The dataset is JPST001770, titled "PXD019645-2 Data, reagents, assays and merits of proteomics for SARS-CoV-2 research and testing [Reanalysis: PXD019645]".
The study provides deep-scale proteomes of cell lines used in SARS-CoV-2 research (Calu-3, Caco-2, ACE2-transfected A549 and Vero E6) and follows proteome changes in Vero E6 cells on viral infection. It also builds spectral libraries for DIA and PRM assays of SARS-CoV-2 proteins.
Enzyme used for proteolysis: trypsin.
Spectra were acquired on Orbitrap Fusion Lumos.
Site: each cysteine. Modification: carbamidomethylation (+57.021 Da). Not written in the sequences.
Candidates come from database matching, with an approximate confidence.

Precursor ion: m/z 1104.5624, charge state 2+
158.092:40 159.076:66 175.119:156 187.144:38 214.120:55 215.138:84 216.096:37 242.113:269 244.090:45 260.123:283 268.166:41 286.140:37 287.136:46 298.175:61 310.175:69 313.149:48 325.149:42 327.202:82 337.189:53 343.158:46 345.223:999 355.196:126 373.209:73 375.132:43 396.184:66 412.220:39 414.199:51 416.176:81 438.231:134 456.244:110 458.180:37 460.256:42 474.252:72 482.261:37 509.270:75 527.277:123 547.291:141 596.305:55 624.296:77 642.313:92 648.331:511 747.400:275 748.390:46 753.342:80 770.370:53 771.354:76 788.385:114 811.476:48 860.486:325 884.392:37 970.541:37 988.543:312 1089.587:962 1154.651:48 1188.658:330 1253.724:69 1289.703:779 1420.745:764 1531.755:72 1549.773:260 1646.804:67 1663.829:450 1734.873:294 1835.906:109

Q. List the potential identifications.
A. TGTLTANEMTVTQLVTSDGLR (0.99)

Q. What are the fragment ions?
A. 158.092 (y1-NH3), 159.076 (b2), 175.119 (y1), 187.144 (int(TL-CO)), 215.138 (int(TL)), 216.096 (int(NE-CO)), 242.113 (b3-H2O), 244.090 (int(NE)), 260.123 (b3), 286.140 (int(DGL)), 287.136 (int(TAN)), 345.223 (y3), 355.196 (b4-H2O), 373.209 (b4), 375.132 (int(NEM)), 416.176 (int(TANE)), 456.244 (b5-H2O), 460.256 (y4), 474.252 (b5), 527.277 (b6-H2O), 547.291 (y5), 642.313 (b7-NH3), 648.331 (y6), 747.400 (y7), 770.370 (b8-H2O), 771.354 (b8-NH3), 788.385 (b8), 860.486 (y8), 970.541 (y9-H2O), 988.543 (y9), 1089.587 (y10), 1188.658 (y11), 1289.703 (y12), 1420.745 (y13), 1549.773 (y14), 1646.804 (y15-NH3), 1663.829 (y15), 1734.873 (y16), 1835.906 (y17)

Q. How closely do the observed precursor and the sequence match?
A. Theoretical m/z 1104.5625; mass error -0.1 ppm.

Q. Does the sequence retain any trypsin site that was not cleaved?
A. None were missed.

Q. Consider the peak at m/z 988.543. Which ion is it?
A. m/z: 988.543 | Ion: y9 | Description: the last 9 residues (QLVTSDGLR), charge 1+

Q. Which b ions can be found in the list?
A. b2, b3, b4, b5 and b8.